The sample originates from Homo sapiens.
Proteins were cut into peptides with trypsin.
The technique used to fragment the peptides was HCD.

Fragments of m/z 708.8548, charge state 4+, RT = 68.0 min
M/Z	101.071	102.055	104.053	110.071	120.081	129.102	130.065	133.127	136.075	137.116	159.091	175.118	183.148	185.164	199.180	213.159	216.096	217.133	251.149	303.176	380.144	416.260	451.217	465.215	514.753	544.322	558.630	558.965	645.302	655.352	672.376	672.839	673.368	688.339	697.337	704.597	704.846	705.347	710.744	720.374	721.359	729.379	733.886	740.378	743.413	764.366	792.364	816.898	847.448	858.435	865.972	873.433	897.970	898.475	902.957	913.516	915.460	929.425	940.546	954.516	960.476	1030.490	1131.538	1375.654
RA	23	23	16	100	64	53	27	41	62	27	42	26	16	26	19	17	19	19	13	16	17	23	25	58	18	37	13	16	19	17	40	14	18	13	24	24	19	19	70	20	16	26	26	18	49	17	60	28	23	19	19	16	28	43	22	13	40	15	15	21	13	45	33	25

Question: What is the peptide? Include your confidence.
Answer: DREIMFHVSTKLPFTDGDAQQLQR
Conf.: 0.99
Not ruled out: -

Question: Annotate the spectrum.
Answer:
175.118	y1
303.176	y2
416.260	y3
544.322	y4
672.376	y5
743.413	y6
858.435	y7
915.460	y8
1030.490	y9
1131.538	y10
1375.654	y12
688.339	y12++
902.957	y16++
645.302	b5
792.364	b6
929.425	b7
465.215	b7++
514.753	b8++
672.839	b11++
729.379	b12++
697.337	b18+++
655.352	y5-NH3
720.374	b12-H2O++
704.597	precursor-NH3++++
101.071	imm(Q)
102.055	imm(E)
104.053	imm(M)
110.071	imm(H)
120.081	imm(F)
704.846	precursor-NH3++++ isotope

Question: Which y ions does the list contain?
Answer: y1, y2, y3, y4, y5, y6, y7, y8, y9, y10, y12 and y16.

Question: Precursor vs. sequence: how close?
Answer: That is an error of -4.4 ppm, since the calculated m/z is 708.8579.